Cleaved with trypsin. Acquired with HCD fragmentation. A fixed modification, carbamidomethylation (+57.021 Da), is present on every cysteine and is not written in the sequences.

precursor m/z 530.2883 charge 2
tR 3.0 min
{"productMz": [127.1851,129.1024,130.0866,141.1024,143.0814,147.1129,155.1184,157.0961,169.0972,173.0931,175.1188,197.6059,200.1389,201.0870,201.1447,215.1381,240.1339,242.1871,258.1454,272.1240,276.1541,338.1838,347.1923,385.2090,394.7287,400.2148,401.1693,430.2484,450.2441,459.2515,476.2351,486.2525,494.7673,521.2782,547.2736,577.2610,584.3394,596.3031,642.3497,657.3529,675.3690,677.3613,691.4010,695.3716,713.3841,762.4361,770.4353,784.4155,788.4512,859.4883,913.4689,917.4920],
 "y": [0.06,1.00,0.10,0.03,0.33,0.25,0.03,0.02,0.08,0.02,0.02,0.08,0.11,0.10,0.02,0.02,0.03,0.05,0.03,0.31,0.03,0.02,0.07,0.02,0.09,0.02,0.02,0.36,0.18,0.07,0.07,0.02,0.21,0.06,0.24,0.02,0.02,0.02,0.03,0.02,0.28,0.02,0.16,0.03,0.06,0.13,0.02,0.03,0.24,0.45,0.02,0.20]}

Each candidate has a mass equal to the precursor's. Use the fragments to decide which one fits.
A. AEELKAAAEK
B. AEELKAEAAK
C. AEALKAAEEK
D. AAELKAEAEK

D, peptide AAELKAEAEK.

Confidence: confident
Peaks accounted for: y1-H2O = 129.1024, b2 = 143.0814, b3 = 272.1240, y6 = 675.3690, y1 = 147.1129, y5 = 547.2736, y7 = 788.4512, y9 2+ = 494.7673, y8 = 917.4920, y8-H2O 2+ = 450.2441, internal-KA = 200.1389, internal-AE = 201.0870, y1-NH3 = 130.0866, y7 2+ = 394.7287, y3 = 347.1923, y8 2+ = 459.2515, y4 = 476.2351, b7 = 713.3841, precursor-H2O 2+ = 521.2782, internal-LK = 242.1871, y2-H2O = 258.1454, b8 = 784.4155, y2 = 276.1541, b7-H2O = 695.3716, b6 = 584.3394, b4 = 385.2090, internal-AEAE = 401.1693, b9 = 913.4689, y6-H2O = 657.3529, y9-NH3 2+ = 486.2525, y7-H2O = 770.4353, y6 2+ = 338.1838, internal-KA 13C = 201.1447, internal-AE-CO = 173.0931